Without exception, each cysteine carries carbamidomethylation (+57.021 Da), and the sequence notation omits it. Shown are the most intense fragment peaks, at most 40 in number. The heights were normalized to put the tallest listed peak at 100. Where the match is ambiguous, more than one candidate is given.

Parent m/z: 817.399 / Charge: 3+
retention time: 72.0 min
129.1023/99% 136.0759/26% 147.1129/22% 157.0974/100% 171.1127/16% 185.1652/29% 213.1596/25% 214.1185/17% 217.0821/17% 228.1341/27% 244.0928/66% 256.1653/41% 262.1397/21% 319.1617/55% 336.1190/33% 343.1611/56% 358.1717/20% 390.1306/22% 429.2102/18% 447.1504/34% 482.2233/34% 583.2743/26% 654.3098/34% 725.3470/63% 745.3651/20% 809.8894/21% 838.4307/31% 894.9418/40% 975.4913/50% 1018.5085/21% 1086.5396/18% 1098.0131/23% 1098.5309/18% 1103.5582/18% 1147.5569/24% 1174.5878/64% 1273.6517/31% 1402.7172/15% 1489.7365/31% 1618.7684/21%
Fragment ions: 147.1129 = y1 +K, 262.1397 = y2 +D, 319.1617 = y3 +G, 482.2233 = y4 +Y, 583.2743 = y5 +T, 654.3098 = y6 +A, 725.3470 = y7 +A, 838.4307 = y8 +L, 975.4913 = y9 +H, 1103.5582 = y10 +Q, 1174.5878 = y11 +A, 1273.6517 = y12 +V, 1489.7365 = y14 +SE, 745.3651 = y14(2+), 1618.7684 = y15 +E, 809.8894 = y15(2+), 894.9418 = y17(2+) +GL, 1098.0131 = y20(2+) +QDY, 1147.5569 = y21(2+) +V, 157.0974 = b1 +(carb)-L, 256.1653 = b2 +V, 129.1023 = a1, 171.1127 = GL internal, 217.0821 = ES internal, 228.1341 = VQ internal, 244.0928 = QD internal, 336.1190 = DYG internal, 343.1611 = VQD internal, 136.0759 = Imm-Y
Proposed peptides: {"(carb)-LVQDYGLESEVAQHLAATYGDK": "99%"}
Monoisotopic mass: 2449.1761 Da
Taxon: Homo sapiens
Neutral mass: 2449.175 Da
Stretches of unproven order: Q3-Y5, G6-L7, S9-E10

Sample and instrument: The sample was obtained from Homo sapiens. Conditions of this sample: clinical group: histologically normal; time: adult; material: monocytes; extract: basic reversed-phase peptide fractionation; method: basic reversed-phase fractionation, LTQ Orbitrap Elite; fraction: 14. Digestion: trypsin. Precursor fragmentation: HCD.